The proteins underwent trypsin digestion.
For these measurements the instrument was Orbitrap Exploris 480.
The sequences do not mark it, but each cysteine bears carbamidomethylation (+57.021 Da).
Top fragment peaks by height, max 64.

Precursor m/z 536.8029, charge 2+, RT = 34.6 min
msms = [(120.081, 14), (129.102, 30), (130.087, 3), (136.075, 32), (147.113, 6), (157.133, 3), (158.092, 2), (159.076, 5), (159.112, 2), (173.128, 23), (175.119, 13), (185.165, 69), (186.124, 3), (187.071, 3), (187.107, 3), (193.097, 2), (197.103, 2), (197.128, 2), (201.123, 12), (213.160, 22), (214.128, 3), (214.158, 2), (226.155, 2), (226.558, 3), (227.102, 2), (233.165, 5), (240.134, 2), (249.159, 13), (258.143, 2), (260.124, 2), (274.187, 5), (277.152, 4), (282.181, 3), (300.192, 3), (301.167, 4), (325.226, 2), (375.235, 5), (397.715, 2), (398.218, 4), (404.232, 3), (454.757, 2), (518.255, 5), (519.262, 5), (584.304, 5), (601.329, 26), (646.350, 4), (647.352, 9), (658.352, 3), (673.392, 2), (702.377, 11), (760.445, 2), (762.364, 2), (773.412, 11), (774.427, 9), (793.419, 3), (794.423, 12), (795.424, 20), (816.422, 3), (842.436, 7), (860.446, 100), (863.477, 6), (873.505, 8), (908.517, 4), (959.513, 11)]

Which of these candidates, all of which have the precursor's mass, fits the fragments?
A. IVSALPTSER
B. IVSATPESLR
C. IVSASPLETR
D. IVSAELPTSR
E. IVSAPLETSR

IVSATPESLR (B). The counts of b and y ions that match are 7 for A, 10 for B, 7 for C, 7 for D and 7 for E.

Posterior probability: 99%
Matched peaks:
m/z 158.09: y1-NH3
m/z 159.08: int SA
m/z 159.11: int VS-CO
m/z 173.13: int SL-CO
m/z 175.12: y1
m/z 185.17: a2
m/z 187.11: int VS
m/z 201.12: int SL
m/z 213.16: b2
m/z 227.10: int PE
m/z 240.13: int VSA-H2O
m/z 258.14: int VSA
m/z 260.12: int SAT
m/z 282.18: b3-H2O
m/z 300.19: b3
m/z 301.17: y5++
m/z 375.24: y3
m/z 584.30: y5-NH3
m/z 601.33: y5
m/z 702.38: y6
m/z 773.41: y7
m/z 842.44: y8-H2O
m/z 860.45: y8
m/z 959.51: y9